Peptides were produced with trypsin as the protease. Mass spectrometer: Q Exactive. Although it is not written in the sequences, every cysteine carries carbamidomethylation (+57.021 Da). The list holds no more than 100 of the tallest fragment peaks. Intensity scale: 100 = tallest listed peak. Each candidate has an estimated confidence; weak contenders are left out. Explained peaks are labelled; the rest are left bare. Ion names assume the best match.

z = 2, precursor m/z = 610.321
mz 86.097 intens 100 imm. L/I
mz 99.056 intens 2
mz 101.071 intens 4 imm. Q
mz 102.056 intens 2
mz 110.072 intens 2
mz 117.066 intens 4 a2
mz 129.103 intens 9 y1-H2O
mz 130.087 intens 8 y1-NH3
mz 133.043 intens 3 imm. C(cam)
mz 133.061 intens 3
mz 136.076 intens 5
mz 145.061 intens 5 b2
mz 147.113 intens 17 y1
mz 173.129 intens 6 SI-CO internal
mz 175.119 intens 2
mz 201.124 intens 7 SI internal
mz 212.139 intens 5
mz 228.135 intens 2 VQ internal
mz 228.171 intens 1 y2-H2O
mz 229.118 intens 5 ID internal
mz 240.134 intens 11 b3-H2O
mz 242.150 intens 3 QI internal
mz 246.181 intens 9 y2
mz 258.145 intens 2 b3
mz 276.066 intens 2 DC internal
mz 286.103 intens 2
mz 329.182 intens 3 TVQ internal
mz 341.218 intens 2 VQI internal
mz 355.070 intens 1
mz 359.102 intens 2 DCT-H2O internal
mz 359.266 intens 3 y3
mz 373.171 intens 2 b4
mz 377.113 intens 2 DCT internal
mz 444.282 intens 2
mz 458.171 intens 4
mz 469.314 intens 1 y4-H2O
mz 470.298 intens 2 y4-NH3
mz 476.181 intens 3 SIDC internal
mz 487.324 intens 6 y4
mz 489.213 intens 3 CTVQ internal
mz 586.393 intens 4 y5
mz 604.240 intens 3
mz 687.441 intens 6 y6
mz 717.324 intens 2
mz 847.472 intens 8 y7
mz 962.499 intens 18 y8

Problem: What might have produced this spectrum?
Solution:
1. GSIDCTVQIVK 99%

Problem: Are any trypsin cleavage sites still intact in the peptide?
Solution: No, none.

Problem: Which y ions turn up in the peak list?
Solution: y1, y2, y3, y4, y5, y6, y7 and y8.